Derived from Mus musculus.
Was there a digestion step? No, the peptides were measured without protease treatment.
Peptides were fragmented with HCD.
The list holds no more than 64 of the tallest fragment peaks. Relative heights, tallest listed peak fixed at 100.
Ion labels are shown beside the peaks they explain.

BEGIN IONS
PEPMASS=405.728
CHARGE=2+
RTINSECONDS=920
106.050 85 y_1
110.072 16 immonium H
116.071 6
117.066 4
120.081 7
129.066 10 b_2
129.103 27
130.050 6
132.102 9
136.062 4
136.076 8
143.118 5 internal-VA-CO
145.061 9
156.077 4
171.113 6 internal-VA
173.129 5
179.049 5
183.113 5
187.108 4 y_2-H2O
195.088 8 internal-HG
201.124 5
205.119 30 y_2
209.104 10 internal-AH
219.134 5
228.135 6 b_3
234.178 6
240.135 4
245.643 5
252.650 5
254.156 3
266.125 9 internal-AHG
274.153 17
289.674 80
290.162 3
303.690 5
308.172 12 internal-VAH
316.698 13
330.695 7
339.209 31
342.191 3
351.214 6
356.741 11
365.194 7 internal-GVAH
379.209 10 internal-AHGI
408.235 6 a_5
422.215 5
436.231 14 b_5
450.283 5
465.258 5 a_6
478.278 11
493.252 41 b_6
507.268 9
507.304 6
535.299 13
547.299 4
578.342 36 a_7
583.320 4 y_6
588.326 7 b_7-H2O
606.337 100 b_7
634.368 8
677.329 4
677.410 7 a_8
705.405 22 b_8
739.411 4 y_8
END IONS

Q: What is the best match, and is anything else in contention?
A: AGVAHGIVS
Estimated probability: 98%
Not ruled out: none

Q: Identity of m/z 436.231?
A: The annotation at m/z 436.231 is b_5, which stands for the first 5 residues (AGVAH), charge 1+.

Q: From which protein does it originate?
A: Mast cell protease 1 (Mcpt1, P11034), residues 209 to 217 (other genes whose proteins hold it: 5).